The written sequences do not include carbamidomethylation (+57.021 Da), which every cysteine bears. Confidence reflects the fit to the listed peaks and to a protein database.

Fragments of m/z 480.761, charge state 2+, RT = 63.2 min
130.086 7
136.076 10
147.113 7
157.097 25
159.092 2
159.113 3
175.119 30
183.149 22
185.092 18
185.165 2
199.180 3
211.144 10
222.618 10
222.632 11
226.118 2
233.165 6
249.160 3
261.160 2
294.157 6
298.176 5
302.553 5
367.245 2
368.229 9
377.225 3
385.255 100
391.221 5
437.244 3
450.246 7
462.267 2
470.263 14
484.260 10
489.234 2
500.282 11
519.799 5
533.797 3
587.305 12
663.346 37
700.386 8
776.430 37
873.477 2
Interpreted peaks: 175.12 y1 +R; 385.26 y3 +PL; 500.28 y4 +D; 663.35 y5 +Y; 776.43 y6 +L; 873.48 y7 +P; 437.24 y7++; 185.09 b2 +SP; 298.18 b3 +L; 367.25 y3-H2O; 368.23 y3-NH3; 157.10 a2; 183.15 internal-PL-CO; 211.14 internal-PL; 489.23 internal-PLYD; 136.08 imm Y
ID: SPLYDPLR [99%]
Modifications: none
Formula: C44H69N11O13
Monoisotopic mass: 959.5076 Da
Cleavages seen: 6 of 7
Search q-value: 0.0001
Precursor neutral mass: 959.507 Da

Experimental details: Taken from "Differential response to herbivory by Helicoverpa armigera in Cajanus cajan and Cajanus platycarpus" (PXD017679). Origin (species): Cajanus cajan. The sample: material: leaf. Digestion enzyme: trypsin. Tandem mass spectra were obtained on Q Exactive HF.